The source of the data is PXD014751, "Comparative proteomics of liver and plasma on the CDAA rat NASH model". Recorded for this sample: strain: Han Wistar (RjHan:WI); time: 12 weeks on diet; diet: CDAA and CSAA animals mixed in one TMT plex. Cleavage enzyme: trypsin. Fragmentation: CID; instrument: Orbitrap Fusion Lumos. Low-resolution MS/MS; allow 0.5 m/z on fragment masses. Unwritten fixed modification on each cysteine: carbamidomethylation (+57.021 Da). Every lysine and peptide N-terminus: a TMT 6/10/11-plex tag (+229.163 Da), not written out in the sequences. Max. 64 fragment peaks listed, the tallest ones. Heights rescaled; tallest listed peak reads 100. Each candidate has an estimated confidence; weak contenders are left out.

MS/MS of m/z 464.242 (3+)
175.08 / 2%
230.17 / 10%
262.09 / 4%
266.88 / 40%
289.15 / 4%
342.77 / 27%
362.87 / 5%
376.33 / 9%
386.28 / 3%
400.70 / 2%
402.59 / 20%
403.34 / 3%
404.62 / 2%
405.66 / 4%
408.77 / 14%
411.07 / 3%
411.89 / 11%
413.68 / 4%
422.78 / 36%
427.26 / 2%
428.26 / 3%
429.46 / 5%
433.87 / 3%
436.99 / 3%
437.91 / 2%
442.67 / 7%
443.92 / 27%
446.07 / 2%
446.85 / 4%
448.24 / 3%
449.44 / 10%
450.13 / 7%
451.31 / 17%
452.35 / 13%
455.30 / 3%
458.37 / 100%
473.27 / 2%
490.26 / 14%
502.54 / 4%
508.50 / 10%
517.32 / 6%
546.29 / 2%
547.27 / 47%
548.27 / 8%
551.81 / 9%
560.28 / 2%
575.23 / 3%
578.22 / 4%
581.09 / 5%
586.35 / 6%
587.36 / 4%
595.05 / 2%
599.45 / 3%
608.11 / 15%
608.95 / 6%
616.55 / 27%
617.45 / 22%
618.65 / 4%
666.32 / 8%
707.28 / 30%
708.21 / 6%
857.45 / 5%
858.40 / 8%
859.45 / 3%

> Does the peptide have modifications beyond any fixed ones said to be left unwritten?
The answer is no.

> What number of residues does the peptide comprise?
A total of 8 residues.

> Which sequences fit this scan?
CSTEHGNK
Reliability: high, 98%

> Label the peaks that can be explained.
y3 (547.27), b5(2+) (422.78), b4 (707.28), y4(2+) (342.77), b6(2+) (451.31), y2 (490.26), b7(2+) (508.50), y1 (376.33), y3+i (548.27), b4+i (708.21), b3 (578.22), b3-H2O (560.28)

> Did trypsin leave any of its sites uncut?
Missed cleavages: none.

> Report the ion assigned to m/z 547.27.
m/z 547.27 is labelled y3, which refers to the last 3 residues (GNK), charge 1+.

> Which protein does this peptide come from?
YTH domain-containing family protein (Ythdf2, Q1JU70), residues 433 to 440 (other genes whose proteins hold it: 2).

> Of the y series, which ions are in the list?
y1, y2, y3 and y4.